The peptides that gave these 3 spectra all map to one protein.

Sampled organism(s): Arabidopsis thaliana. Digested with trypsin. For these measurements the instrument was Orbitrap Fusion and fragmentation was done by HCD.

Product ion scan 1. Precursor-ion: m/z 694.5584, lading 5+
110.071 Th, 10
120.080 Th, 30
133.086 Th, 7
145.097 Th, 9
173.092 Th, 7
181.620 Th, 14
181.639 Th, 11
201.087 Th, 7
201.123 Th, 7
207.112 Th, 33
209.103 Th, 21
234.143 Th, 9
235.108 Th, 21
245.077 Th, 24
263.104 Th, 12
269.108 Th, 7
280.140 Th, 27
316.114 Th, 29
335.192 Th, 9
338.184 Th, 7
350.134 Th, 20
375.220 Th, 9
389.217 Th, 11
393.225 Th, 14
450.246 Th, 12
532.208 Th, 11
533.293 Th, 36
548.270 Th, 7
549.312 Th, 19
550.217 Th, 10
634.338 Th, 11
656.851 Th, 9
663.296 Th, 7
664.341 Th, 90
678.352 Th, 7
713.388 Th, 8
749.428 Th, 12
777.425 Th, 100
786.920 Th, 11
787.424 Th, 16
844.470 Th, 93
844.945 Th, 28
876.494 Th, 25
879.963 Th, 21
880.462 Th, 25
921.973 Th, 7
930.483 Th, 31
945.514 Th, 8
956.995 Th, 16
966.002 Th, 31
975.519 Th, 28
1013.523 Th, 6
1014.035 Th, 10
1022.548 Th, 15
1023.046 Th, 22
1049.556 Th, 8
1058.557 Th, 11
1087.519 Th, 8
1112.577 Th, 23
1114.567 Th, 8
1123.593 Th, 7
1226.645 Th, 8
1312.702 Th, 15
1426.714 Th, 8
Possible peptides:
1. AHAIGVDLVSFDEALATADFISLHMPLTPTTSK (prob. 0.99)
Peak assignments:
110.071: imm. H
120.080: imm. F
145.097: int(AT-CO)
173.092: int(AT)
201.087: int(EA)
201.123: int(IS)
207.112: int(SF-CO)
209.103: b2
234.143: y2
235.108: int(SF)
245.077: int(DE)
263.104: int(FD)
269.108: int(HM)
280.140: b3
316.114: int(DEA)
335.192: y3
338.184: int(SLH)
350.134: int(SFD)
375.220: b4-H2O
389.217: b8^2
393.225: b4
450.246: b5
533.293: y5
549.312: b6
634.338: y6
656.851: y12^2
664.341: b7
713.388: y13^2
749.428: a8
777.425: b8
786.920: y14^2
787.424: y14^2 isotope
844.470: y8
876.494: b9
879.963: y16^2
880.462: y16^2 isotope
921.973: y17-NH3^2
930.483: y17^2
945.514: b10-H2O
956.995: y18-H2O^2
966.002: y18^2
975.519: y9
1014.035: y19-NH3^2
1022.548: y19^2
1023.046: y19^2 isotope
1049.556: y20-NH3^2
1112.577: y10
1312.702: y12

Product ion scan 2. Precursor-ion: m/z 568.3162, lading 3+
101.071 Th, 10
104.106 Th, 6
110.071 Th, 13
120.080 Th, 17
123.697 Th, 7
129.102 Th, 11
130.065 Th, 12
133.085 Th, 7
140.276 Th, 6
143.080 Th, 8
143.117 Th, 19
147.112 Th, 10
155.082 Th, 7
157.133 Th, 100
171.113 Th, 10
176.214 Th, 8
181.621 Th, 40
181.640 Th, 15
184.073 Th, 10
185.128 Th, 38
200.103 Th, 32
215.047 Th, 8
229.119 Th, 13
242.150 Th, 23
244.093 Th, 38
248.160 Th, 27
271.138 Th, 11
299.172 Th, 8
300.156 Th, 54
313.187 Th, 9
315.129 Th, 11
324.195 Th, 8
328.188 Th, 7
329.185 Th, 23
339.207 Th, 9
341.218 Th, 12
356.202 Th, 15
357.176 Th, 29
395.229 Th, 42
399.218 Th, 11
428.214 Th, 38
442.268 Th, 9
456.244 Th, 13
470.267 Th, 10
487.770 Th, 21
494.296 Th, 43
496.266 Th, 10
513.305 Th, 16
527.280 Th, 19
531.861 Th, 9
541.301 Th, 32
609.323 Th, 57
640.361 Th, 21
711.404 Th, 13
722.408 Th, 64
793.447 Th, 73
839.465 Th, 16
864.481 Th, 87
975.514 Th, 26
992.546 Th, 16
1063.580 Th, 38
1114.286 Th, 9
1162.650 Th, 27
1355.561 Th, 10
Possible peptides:
1. ALDAGIVAQAALDVFTK (prob. 0.99)
Peak assignments:
101.071: imm. Q
120.080: imm. F
129.102: y1-H2O
143.080: int(AA)
143.117: int(GI-CO)
147.112: y1
157.133: a2
171.113: int(GI)
185.128: b2
200.103: int(AQ)
229.119: int(LD)
242.150: int(AGI)
244.093: int(DAG)
248.160: y2
271.138: int(AQA)
299.172: int(VAQ)
300.156: b3
328.188: int(LDV)
341.218: int(AGIV)
357.176: int(LDAG)
395.229: y3
428.214: b5
487.770: y9-H2O^2
494.296: y4
513.305: a6
541.301: b6
609.323: y5
640.361: b7
711.404: b8
722.408: y6
793.447: y7
839.465: b9
864.481: y8
975.514: y9-NH3
992.546: y9
1063.580: y10
1162.650: y11

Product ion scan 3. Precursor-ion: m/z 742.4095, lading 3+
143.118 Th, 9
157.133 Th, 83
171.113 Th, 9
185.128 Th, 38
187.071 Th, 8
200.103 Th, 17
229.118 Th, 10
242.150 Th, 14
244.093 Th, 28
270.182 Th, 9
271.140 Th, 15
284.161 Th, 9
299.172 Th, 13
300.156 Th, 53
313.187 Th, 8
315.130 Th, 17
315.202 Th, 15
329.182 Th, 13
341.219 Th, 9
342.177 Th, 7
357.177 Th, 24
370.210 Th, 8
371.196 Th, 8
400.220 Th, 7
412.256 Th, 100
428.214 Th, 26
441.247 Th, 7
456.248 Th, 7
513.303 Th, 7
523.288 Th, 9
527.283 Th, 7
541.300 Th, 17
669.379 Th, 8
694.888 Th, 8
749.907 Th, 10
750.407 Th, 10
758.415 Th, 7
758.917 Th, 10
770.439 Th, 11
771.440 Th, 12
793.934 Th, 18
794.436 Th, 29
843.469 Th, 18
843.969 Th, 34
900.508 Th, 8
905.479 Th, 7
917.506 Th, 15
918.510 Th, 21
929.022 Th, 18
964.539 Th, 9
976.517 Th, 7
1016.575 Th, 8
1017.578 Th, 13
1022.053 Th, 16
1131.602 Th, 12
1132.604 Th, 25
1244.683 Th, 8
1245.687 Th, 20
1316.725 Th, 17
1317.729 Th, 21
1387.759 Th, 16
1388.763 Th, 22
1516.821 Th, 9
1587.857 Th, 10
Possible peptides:
1. ALDAGIVAQAALDVFTKEPPAK (prob. 0.99)
Peak assignments:
157.133: a2
185.128: b2
242.150: int(AGI)
244.093: int(DAG)
270.182: int(GIV)
271.140: int(AQA)
299.172: int(VAQ)
300.156: b3
315.202: y3
341.219: int(AGIV)
342.177: int(AQAA)
357.177: int(LDAG)
370.210: int(VAQA)
371.196: b4
400.220: a5
412.256: y4
428.214: b5
456.248: int(TKEP)
513.303: a6
523.288: b6-H2O
541.300: b6
770.439: y7
917.506: y8
1016.575: y9
1131.602: y10
1244.683: y11

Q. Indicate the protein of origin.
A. D-3-phosphoglycerate dehydrogenase 1, chloroplastic (PGDH1, O49485).

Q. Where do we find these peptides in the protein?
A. AHAIGVDLVSFDEALATADFISLHMPLTPTTSK (238-270), ALDAGIVAQAALDVFTK (303-319), ALDAGIVAQAALDVFTKEPPAK (303-324).

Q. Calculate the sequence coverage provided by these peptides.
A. 55 of 603 residues, which is 9%.